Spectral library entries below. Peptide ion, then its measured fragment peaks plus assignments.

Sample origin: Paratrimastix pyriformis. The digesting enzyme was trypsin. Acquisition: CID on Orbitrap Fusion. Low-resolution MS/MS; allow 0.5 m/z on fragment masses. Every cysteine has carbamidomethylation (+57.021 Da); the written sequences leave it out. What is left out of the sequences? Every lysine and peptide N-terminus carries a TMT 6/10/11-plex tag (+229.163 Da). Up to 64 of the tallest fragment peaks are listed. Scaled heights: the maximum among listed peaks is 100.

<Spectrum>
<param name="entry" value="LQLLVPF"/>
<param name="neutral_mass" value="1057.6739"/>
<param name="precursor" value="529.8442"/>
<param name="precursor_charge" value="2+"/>
<mz>263.20 264.15 349.40 362.22 398.84 447.28 471.25 584.38 697.48 795.65 796.64 797.81 798.44</mz>
<intensity>73.9 2.0 1.1 3.2 4.0 3.5 1.5 1.5 6.1 1.9 100.0 3.4 1.4</intensity>
<label>"y2+" "" "" "y3+" "" "" "" "b3+" "b4+" "" "b5+" "b5+ isotope" ""</label>
</Spectrum>
Assignment confidence: secure

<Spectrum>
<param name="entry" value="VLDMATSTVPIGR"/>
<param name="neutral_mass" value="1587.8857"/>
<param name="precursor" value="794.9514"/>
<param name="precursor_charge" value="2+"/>
<mz>230.22 301.30 328.48 329.29 382.21 425.39 430.70 442.34 456.24 541.24 556.13 557.32 558.48 561.14 607.70 623.11 642.45 688.34 715.71 729.37 730.93 732.72 759.43 762.90 763.90 772.98 776.95 785.98 830.53 831.79 842.40 853.74 860.55 881.86 899.26 901.52 929.46 947.49 948.25 964.35 988.66 1004.70 1012.44 1014.74 1030.71 1032.67 1034.47 1048.58 1099.82 1103.74 1129.85 1147.72 1148.67 1242.70 1260.77 1261.71 1359.89 1415.00 1416.91 1430.95 1431.94 1432.90 1433.89 1434.99</mz>
<intensity>8.0 9.0 2.1 17.1 2.8 9.5 5.1 36.7 2.4 6.2 1.8 91.4 4.5 2.0 2.9 2.3 5.6 12.5 1.8 10.8 1.9 1.9 15.0 4.5 3.0 24.6 4.9 34.9 13.2 2.6 3.0 2.7 8.2 2.5 1.7 14.0 3.5 4.3 2.2 1.7 2.2 2.5 2.9 2.4 16.4 100.0 3.1 8.5 1.9 6.5 28.8 41.8 3.6 1.7 46.3 4.3 7.9 4.4 1.8 6.7 9.2 11.2 11.1 7.9</intensity>
<label>"" "a1+" "" "b1+" "" "y4-NH3+ or b2-NH3+" "" "y4+ or b2+" "" "" "" "b3+" "b3+ isotope" "" "" "" "y6+" "b4+" "" "y7+" "" "" "b5+" "" "" "" "" "p-H2O++" "y8+" "" "b6-H2O+" "" "b6+" "" "" "y9+" "b7-H2O+" "b7+" "" "" "" "" "" "y10-H2O+" "b8-H2O+" "y10+" "" "b8+" "" "" "" "y11+ or b9+" "" "y12-H2O+" "y12+" "y12+ isotope" "" "b12+" "" "" "" "" "" ""</label>
</Spectrum>
Assignment confidence: secure

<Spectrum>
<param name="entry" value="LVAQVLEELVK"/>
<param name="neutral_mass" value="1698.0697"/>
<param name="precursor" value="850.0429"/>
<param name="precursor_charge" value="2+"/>
<mz>315.42 343.45 359.34 376.23 442.22 467.52 475.39 513.52 530.28 585.48 588.47 621.29 641.23 702.15 717.49 740.47 749.30 755.48 756.72 768.83 776.51 777.67 786.53 795.41 800.58 803.24 804.62 805.83 814.45 815.43 824.40 827.95 829.58 831.56 833.17 835.46 838.00 838.71 841.29 853.33 893.35 959.37 960.12 961.20 982.60 983.42 988.72 994.35 1002.23 1053.72 1057.18 1058.65 1111.70 1143.24 1150.83 1178.53 1186.72 1224.86 1257.82 1311.94 1323.99 1356.97 1544.04 1545.02</mz>
<intensity>19.1 46.6 15.5 62.5 57.6 15.5 31.1 21.8 21.7 15.4 20.7 15.4 100.0 16.5 44.1 85.2 19.3 30.8 15.5 17.3 20.2 18.6 18.4 37.5 30.5 16.8 23.3 56.2 38.1 23.5 17.0 31.0 20.6 16.7 22.0 25.3 43.7 20.5 51.9 16.0 28.5 64.4 15.6 19.1 41.4 20.7 14.7 19.5 19.5 15.8 19.7 61.9 50.8 16.7 14.5 14.9 20.0 43.3 83.7 15.8 27.4 22.9 23.1 21.5</intensity>
<label>"a1+" "b1+" "y1-NH3+" "y1+" "b2+" "" "y2+" "b3+" "" "" "y3+" "" "b4+" "" "y4+" "b5+" "" "" "" "" "" "" "" "" "" "" "" "" "" "" "" "" "y5-NH3+" "" "" "b6-H2O+" "" "" "p-H2O++" "" "" "y6+" "" "" "b7+" "b7+ isotope" "" "" "" "" "" "y7+" "b8+" "" "" "" "y8+" "b9+" "y9+" "" "b10+" "y10+" "" ""</label>
</Spectrum>
Assignment confidence: secure

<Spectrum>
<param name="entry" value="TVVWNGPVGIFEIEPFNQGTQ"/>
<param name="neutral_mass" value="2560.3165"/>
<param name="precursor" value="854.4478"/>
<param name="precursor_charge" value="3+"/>
<mz>277.18 390.32 430.33 447.16 519.10 529.31 530.39 561.75 570.28 570.95 618.48 627.11 645.62 693.49 700.06 700.89 702.17 715.24 715.92 756.10 756.90 764.68 765.38 773.45 774.55 775.58 791.34 792.53 797.01 813.12 814.38 821.50 822.14 827.47 829.46 830.41 836.60 841.02 842.80 843.50 877.75 885.75 886.56 902.36 903.31 920.41 921.38 942.59 1015.51 1016.66 1033.48 1034.55 1082.71 1083.56 1129.56 1139.71 1162.63 1208.88 1242.96 1252.87 1253.94 1309.61 1310.78 1400.99</mz>
<intensity>8.9 7.4 15.7 7.0 11.5 38.8 6.5 8.2 19.5 17.2 10.5 90.6 6.2 9.9 6.8 38.4 8.8 11.9 8.7 11.3 7.8 8.2 33.7 45.4 25.3 8.2 100.0 55.9 6.8 12.8 6.2 29.2 39.6 8.0 17.3 11.1 7.2 7.8 14.0 7.8 8.5 14.6 51.6 18.6 9.1 38.3 25.3 6.2 6.8 7.6 12.6 6.9 23.3 19.3 23.3 12.0 7.9 21.3 7.3 27.1 19.6 9.5 8.2 9.1</intensity>
<label>"" "" "b2+" "" "" "b3+" "b3+ isotope" "" "" "" "" "b10++" "" "" "" "b11++" "" "" "" "b12-H2O++" "" "" "b12++" "" "" "" "y7+" "y7+ isotope" "" "" "" "b13++" "" "" "b5+" "b5+ isotope" "" "" "" "" "" "" "b6+" "y8-H2O+" "y8-H2O+ isotope" "y8+" "y8+ isotope" "" "y9-H2O+" "" "y9+" "y9+ isotope" "b8+" "b8+ isotope" "b18++" "b9+" "y10+" "" "" "b10+" "b10+ isotope" "y11+" "y11+ isotope" ""</label>
</Spectrum>
Assignment confidence: secure